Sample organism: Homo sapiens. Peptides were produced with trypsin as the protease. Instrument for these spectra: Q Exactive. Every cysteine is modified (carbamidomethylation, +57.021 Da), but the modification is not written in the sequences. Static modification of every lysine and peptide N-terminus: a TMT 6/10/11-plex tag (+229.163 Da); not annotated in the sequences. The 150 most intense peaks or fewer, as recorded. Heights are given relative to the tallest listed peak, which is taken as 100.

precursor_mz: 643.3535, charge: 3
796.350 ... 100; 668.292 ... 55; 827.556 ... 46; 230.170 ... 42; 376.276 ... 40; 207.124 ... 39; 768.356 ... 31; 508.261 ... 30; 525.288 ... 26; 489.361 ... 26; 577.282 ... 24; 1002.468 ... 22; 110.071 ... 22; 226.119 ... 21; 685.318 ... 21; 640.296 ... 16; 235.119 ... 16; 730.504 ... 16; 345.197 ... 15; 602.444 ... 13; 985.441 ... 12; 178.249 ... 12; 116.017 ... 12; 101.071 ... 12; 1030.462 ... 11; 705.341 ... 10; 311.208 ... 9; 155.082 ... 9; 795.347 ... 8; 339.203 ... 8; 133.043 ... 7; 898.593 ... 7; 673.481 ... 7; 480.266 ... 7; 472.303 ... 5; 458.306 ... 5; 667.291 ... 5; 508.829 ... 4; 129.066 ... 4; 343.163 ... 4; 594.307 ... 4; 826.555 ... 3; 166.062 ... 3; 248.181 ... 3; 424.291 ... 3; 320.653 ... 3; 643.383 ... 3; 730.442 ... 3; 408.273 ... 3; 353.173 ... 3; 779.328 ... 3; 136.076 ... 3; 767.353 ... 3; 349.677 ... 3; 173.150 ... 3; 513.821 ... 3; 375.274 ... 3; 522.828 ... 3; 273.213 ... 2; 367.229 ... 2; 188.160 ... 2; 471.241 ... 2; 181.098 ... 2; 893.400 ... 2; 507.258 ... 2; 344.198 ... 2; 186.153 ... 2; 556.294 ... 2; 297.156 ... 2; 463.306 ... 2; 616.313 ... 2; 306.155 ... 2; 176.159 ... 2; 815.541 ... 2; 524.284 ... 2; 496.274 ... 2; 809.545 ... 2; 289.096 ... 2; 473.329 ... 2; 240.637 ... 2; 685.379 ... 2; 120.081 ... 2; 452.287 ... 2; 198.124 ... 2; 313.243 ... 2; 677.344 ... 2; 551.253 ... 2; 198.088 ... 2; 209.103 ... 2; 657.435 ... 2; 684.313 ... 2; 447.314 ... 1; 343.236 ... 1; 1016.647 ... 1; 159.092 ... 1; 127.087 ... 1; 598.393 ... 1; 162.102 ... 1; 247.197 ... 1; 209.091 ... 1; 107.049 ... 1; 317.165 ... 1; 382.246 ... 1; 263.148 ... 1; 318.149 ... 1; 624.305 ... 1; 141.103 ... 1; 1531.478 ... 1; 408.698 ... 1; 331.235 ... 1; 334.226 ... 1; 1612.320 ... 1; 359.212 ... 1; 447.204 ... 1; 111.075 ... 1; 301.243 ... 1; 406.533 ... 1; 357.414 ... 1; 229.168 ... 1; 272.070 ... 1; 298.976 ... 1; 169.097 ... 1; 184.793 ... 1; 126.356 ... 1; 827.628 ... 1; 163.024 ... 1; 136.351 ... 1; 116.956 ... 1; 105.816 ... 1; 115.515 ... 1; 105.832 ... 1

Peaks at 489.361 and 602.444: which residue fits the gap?
Measured gap 113.083 versus residue mass 113.084: a match to leucine or isoleucine (L/I).

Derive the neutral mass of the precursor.
1927.039 Da; that is (m/z − 1.00728) times 3.

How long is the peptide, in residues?
13 residues in total.

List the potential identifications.
* DYCQPHAPGALLK 0.99

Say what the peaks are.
{"376.276": "y(1)", "489.361": "y(2)", "602.444": "y(3)", "673.481": "y(4)", "730.504": "y(5)", "827.556": "y(6)", "898.593": "y(7)", "345.197": "b(1)", "508.261": "b(2)", "668.292": "b(3)", "796.350": "b(4)", "893.400": "b(5)", "1030.462": "b(6)", "551.253": "b(7)(2+)", "779.328": "b(4)-NH3", "480.266": "a(2)", "640.296": "a(3)", "768.356": "a(4)", "1002.468": "a(6)", "127.087": "internal PG-CO", "129.066": "internal GA", "141.103": "internal AP-CO", "155.082": "internal PG", "169.097": "internal AP", "198.124": "internal QP-CO", "207.124": "internal PH-CO", "209.103": "internal HA", "226.119": "internal QP", "235.119": "internal PH", "289.096": "internal CQ", "297.156": "internal APGA", "306.155": "internal PHA", "339.203": "internal PGAL", "452.287": "internal PGALL", "101.071": "imm. Q", "110.071": "imm. H", "133.043": "imm. C(cam)", "136.076": "imm. Y", "230.170": "whole tag", "111.075": "imm. H isotope"}